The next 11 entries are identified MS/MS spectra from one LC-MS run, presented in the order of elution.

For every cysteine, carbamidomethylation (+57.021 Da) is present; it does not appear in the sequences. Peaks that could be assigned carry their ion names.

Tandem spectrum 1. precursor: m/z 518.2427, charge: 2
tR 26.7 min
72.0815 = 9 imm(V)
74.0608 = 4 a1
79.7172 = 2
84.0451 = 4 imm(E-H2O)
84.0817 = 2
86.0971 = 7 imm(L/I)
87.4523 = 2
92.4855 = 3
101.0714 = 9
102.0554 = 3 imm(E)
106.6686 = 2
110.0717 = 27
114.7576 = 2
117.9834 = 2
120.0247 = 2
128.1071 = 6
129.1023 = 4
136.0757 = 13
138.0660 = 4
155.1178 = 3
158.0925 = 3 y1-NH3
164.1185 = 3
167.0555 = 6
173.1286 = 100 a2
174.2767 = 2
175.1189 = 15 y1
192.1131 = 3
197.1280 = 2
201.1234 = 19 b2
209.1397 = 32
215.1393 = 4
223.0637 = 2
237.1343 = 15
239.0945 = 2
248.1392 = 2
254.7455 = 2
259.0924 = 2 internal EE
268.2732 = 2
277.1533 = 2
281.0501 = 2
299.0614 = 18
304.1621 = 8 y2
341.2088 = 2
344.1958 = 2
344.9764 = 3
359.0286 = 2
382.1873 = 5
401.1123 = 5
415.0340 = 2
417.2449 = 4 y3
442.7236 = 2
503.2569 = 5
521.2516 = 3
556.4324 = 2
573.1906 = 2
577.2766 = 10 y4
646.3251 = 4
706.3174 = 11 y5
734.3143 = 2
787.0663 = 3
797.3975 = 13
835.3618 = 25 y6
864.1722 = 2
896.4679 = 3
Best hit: TVEECIER
Chance of being right: 0.99
Other candidates: none in contention

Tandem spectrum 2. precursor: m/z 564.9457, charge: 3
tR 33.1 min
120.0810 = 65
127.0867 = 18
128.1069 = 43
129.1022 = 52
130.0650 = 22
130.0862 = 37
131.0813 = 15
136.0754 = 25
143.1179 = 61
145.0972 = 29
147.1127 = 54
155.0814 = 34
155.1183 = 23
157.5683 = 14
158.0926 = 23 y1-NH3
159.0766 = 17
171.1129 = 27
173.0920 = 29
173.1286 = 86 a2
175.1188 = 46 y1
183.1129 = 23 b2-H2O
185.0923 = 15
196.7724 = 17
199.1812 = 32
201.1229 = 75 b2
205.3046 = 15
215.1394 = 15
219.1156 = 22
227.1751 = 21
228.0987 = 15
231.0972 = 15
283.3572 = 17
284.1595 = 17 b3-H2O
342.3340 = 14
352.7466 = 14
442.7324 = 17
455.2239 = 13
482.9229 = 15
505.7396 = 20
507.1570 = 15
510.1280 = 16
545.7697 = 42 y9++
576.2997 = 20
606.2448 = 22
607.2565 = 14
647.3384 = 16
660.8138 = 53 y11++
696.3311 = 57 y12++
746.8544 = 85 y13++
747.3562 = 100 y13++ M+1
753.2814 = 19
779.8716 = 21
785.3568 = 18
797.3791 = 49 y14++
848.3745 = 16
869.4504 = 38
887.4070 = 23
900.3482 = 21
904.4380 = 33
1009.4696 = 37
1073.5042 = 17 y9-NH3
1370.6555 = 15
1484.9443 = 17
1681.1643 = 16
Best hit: VTTATEAAEREEVMR
Chance of being right: 0.90
Other candidates: none in contention

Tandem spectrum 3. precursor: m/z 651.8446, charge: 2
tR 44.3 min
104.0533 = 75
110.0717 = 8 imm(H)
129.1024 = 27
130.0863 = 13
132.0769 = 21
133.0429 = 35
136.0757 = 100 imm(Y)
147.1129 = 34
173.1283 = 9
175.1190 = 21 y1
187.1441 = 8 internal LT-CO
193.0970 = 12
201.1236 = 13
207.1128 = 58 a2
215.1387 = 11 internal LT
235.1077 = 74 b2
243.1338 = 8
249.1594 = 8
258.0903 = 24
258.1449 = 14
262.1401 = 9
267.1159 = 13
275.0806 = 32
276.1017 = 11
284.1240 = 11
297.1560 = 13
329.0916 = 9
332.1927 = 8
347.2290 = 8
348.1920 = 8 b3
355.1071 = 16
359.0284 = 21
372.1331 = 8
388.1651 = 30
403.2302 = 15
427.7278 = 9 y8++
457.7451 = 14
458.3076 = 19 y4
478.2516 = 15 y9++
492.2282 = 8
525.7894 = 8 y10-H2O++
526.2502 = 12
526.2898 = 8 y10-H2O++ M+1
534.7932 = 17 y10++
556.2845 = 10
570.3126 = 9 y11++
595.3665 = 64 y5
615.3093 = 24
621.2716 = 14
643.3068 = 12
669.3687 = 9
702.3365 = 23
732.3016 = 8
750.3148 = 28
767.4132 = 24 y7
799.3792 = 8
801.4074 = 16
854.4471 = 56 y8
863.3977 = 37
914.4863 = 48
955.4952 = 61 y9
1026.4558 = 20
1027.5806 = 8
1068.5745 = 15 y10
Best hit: YALTSGDHGIIR
Chance of being right: 0.99
Other candidates: none in contention

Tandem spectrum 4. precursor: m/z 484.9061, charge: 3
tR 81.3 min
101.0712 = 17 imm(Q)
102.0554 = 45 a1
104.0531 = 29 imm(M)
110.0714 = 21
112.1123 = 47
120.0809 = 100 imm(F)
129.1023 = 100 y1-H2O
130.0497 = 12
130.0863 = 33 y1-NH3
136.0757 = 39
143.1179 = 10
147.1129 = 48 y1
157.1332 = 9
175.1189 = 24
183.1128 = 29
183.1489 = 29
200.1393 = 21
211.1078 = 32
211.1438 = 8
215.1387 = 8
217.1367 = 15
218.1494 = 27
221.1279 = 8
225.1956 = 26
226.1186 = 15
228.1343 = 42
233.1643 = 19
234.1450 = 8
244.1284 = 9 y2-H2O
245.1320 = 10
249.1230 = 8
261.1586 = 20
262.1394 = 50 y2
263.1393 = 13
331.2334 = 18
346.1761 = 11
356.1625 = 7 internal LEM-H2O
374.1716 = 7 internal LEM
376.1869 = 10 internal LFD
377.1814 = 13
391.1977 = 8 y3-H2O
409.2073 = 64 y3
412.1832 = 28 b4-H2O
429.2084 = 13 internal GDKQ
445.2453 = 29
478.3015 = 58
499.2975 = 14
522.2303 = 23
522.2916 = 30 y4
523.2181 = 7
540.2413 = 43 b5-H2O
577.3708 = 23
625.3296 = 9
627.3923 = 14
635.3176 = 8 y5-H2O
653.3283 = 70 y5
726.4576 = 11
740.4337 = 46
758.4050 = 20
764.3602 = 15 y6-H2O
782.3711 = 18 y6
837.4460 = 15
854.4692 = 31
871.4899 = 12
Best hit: EGDKQLEMLFDK
Chance of being right: 0.99
Other candidates: none in contention
Further peaks fit a co-eluting peptide: LNYVFLAK (2+, m/z 484.28): 218.15 is y2; 228.13 is b2; 331.23 is y3; 478.30 is y4; 577.37 is y5; 740.43 is y6

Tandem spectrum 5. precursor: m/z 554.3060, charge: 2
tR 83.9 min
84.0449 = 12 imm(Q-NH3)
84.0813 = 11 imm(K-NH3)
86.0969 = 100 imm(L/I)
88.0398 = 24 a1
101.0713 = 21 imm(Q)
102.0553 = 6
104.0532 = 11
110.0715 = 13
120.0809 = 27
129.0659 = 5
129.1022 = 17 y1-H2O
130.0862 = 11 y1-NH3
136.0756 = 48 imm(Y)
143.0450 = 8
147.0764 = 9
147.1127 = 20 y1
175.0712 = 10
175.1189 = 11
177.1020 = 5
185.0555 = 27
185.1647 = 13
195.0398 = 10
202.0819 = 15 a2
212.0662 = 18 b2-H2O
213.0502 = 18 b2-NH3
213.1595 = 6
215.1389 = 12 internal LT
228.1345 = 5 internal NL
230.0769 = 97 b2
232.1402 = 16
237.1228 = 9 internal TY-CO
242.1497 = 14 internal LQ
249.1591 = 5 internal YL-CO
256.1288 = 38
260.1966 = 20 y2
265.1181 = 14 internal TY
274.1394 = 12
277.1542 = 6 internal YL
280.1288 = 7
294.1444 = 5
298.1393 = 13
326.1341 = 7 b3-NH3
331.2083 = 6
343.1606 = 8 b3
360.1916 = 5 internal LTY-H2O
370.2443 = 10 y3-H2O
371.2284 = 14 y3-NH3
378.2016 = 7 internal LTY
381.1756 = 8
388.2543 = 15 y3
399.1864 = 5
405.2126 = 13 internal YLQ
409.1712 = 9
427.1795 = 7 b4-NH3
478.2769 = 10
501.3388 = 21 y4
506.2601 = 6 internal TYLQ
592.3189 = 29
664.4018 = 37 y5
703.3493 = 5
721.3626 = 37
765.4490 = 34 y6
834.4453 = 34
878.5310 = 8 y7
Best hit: DNLTYLQLK
Chance of being right: 0.99
Other candidates: none in contention

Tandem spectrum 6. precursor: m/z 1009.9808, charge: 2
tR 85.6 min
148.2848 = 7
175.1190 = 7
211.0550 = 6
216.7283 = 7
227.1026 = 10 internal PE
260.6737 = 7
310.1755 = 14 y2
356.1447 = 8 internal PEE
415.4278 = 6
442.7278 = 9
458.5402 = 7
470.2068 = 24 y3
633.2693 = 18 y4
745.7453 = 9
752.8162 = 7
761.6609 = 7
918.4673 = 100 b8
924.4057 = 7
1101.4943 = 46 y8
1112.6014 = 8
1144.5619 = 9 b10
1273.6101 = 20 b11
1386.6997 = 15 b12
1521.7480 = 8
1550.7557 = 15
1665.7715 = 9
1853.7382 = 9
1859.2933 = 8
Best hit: LREYGIADPEEIYCYK
Chance of being right: 0.90
Other candidates: none in contention

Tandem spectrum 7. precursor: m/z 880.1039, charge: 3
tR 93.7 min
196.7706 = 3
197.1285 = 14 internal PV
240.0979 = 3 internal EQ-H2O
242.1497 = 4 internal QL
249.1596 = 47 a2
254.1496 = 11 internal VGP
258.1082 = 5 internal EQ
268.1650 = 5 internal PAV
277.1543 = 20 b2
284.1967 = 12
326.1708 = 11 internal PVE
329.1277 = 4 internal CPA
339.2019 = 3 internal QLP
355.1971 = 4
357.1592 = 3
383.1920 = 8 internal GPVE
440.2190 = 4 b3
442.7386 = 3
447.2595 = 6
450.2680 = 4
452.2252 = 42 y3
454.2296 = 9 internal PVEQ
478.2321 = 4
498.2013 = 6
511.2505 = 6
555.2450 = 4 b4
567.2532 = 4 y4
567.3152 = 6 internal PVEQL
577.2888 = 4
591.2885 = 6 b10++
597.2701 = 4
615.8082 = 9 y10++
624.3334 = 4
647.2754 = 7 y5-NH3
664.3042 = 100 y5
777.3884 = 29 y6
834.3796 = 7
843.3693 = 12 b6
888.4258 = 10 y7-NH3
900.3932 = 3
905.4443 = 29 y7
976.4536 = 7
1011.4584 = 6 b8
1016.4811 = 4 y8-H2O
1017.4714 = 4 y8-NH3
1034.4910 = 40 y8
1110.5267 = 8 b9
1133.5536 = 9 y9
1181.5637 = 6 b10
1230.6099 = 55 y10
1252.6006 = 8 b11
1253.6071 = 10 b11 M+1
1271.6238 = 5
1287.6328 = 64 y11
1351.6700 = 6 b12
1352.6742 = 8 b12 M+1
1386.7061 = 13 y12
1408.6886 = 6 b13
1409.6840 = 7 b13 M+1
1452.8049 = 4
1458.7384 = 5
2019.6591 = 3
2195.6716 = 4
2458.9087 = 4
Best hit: YIYDKCPAVAAVGPVEQLPDYNR
Chance of being right: 0.99
Other candidates: none in contention

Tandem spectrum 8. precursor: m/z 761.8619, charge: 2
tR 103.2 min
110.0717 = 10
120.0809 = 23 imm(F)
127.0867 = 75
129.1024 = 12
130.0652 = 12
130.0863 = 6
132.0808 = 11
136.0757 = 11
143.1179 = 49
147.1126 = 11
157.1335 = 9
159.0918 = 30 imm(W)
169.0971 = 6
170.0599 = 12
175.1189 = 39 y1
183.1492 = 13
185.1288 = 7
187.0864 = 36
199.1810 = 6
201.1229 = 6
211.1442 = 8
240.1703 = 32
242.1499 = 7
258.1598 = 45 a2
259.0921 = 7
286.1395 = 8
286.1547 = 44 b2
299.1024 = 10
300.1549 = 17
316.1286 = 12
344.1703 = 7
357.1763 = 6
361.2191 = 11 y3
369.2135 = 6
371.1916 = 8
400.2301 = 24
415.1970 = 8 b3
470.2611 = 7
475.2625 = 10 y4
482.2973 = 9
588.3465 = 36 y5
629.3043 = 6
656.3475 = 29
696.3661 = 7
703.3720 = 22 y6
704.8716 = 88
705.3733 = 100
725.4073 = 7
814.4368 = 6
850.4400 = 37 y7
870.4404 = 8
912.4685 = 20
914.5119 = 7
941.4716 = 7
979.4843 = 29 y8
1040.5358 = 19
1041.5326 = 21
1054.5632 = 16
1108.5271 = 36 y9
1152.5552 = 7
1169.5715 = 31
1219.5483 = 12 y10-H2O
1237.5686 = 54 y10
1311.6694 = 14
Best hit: VWEEEFDLNSVR
Chance of being right: 0.99
Other candidates: none in contention

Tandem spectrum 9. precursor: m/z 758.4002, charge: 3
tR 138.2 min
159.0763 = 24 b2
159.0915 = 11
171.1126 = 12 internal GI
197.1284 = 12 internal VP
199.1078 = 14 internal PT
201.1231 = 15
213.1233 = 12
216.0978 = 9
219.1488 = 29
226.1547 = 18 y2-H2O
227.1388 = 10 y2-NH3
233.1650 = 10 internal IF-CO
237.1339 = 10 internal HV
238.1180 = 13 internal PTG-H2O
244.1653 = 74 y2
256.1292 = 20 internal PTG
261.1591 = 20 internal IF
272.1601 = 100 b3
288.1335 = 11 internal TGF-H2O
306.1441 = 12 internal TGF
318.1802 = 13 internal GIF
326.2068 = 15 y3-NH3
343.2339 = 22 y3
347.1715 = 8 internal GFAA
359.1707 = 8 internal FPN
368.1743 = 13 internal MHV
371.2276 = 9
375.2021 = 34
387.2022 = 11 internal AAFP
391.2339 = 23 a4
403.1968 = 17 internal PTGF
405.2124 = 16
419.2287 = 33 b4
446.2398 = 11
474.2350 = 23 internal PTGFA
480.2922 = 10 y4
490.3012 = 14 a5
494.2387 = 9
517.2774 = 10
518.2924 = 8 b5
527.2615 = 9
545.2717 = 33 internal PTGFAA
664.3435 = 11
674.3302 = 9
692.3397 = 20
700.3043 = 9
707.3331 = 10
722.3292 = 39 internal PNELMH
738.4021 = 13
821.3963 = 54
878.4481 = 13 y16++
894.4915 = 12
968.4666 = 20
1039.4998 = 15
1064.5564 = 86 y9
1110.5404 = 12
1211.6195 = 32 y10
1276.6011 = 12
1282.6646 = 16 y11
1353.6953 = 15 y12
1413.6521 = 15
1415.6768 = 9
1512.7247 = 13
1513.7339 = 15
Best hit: TGIFVPTGFAAFPNELMHVPK
Chance of being right: 0.99
Other candidates: none in contention

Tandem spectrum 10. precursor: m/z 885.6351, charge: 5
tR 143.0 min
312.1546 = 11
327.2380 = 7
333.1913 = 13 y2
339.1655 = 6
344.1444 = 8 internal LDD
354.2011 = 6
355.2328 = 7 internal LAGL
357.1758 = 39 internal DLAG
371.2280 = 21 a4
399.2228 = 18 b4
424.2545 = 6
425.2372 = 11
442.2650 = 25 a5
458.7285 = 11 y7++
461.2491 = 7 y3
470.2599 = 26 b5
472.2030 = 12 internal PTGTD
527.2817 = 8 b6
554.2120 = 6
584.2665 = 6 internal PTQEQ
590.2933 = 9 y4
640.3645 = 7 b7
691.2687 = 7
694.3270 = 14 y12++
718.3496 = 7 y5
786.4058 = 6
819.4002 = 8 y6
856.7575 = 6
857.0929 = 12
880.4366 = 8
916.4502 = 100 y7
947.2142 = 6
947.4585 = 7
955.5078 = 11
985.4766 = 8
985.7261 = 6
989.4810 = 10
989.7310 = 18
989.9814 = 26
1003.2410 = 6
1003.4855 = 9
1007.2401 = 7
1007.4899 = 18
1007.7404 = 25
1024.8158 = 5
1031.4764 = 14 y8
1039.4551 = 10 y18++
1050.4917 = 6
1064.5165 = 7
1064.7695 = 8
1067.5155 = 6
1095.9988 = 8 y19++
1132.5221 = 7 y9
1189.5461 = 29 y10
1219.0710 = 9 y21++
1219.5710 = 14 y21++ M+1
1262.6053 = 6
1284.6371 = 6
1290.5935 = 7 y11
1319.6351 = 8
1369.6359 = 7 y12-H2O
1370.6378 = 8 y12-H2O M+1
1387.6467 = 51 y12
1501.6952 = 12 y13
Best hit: GLDLAGLLDDLEKAPEHSIFVLHACAHNPTGTDPTQEQWK
Chance of being right: 0.90
Other candidates: none in contention

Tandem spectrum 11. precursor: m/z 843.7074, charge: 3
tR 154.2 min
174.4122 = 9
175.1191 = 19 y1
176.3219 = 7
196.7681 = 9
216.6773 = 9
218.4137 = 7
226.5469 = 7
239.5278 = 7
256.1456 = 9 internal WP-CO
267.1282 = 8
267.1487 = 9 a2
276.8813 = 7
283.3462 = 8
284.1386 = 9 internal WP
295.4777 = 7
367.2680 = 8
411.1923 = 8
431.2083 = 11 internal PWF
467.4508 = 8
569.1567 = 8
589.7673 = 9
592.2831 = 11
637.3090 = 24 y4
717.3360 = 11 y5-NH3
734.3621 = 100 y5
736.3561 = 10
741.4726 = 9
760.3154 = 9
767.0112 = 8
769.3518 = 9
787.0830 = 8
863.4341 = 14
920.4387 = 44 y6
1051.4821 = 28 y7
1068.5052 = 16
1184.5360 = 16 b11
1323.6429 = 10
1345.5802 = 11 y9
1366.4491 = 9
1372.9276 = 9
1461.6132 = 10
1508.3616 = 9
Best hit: FFGGDSITMIDYMMWPWFER
Chance of being right: 0.90
Other candidates: none in contention

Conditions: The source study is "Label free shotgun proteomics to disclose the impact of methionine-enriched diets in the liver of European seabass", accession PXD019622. Species of origin: Dicentrarchus labrax. Experimental condition: material: liver; time: 85 days of feeding. enzyme=trypsin. Which instrument? Q Exactive.